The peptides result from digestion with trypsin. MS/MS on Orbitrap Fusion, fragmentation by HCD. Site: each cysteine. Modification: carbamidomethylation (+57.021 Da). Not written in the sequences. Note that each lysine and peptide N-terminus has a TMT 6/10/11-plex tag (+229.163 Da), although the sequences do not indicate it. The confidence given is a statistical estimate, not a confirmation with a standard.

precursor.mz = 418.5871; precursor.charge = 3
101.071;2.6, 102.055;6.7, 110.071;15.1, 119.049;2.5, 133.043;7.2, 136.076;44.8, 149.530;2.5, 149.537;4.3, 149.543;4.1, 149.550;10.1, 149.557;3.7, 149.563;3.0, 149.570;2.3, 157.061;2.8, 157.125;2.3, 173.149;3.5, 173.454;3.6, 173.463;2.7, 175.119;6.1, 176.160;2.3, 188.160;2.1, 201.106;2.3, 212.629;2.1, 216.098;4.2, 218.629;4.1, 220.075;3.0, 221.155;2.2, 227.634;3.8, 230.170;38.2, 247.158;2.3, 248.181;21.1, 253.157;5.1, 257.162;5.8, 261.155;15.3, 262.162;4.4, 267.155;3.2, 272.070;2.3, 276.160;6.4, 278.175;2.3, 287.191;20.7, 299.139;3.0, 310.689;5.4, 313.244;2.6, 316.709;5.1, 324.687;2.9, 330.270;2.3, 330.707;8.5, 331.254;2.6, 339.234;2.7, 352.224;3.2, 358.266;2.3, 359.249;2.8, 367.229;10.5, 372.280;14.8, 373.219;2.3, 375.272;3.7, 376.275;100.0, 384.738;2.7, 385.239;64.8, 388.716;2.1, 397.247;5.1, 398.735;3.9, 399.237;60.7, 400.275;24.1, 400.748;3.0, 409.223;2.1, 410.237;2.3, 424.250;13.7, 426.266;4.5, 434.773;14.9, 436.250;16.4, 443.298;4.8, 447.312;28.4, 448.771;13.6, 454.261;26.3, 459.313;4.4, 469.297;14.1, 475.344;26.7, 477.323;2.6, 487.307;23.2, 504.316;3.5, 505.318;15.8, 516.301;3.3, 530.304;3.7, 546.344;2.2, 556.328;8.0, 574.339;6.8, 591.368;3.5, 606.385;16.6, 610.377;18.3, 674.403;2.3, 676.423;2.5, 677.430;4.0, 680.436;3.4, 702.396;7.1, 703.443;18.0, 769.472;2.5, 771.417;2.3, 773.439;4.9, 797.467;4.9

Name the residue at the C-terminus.
Lysine (K).

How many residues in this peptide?
7 amino acid residues.

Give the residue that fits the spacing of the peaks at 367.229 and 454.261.
For a gap of 87.032, the match is serine (S), with residue mass 87.032.

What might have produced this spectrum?
HSPPMVK [99%]

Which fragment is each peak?
Imm-H	110.071
b_2-H2O++	218.629
b_2++	227.634
tag ion	230.170
b_3-H2O++	267.155
b_3++	276.160
b_4++	324.687
a_1	339.234
y_4++	352.224
y_1-H2O	358.266
y_1-NH3	359.249
b_1	367.229
y_1	376.275
y_5++	400.748
a_2	426.266
b_2-H2O	436.250
b_2	454.261
y_2	475.344
y_3	606.385
y_4	703.443

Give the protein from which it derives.
Phosphoribosyl pyrophosphate synthase-associated protein 1 (PRPSAP1, Q14558), residues 214 to 220.

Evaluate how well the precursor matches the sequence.
Error in ppm: +2.2 (calculated m/z 418.5862).

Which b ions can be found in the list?
b1, b2, b3 and b4.

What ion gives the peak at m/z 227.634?
The peak at m/z 227.634 comes from b_2++, that is, the first 2 residues (HS), charge 2+.